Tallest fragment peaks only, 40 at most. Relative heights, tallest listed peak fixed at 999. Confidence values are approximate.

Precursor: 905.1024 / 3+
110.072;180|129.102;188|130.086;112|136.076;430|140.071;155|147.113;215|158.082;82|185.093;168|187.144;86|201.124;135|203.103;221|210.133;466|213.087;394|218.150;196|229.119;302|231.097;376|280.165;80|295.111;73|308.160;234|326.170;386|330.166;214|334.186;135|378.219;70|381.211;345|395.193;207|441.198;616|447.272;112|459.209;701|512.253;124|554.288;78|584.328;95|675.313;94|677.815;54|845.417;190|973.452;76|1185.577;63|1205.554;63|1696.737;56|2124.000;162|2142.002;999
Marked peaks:
m/z 110.07: immonium H
m/z 129.10: y1-H2O
m/z 130.09: y1-NH3
m/z 136.08: immonium Y
m/z 147.11: y1
m/z 201.12: y2-NH3
m/z 203.10: a2
m/z 213.09: b2-H2O
m/z 218.15: y2
m/z 229.12: internal ID
m/z 231.10: b2
m/z 295.11: internal YM
m/z 326.17: b3-H2O
m/z 330.17: internal TID
m/z 334.19: internal PVH
m/z 381.21: y3
m/z 441.20: b4-H2O
m/z 447.27: internal IPVH
m/z 459.21: b4
m/z 512.25: y4
m/z 554.29: b5-H2O
m/z 584.33: internal PVHLH
m/z 675.31: y5
m/z 845.42: y7
m/z 973.45: y17^2+
m/z 1185.58: y21^2+
m/z 1205.55: y11
m/z 2124.00: y19-H2O
m/z 2142.00: y19
Peptide call: ETIDIPVHLHTHDTSGN(+0.98)GIYMYAK [highly likely, 95%]
Formula: C120H181N31O39S
Theoretical neutral mass: 2712.2854 Da
Source protein: Pyruvate carboxylase (pyc, Q9KWU4)
Observed mass: 2712.285 Da
Order not fixed by the main ion series: E1-T2, P6-V7, H8-D13, T14-N17, G18-I19

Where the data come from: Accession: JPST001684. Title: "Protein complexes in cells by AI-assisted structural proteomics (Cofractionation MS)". In terms of species, the sample is from Bacillus subtilis subsp. subtilis str. 168. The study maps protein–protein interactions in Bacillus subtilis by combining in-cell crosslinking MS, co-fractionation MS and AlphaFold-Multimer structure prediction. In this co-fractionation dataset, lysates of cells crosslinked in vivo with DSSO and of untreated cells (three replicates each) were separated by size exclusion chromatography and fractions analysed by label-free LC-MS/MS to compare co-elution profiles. Protease: trypsin. The spectra were recorded on Q Exactive.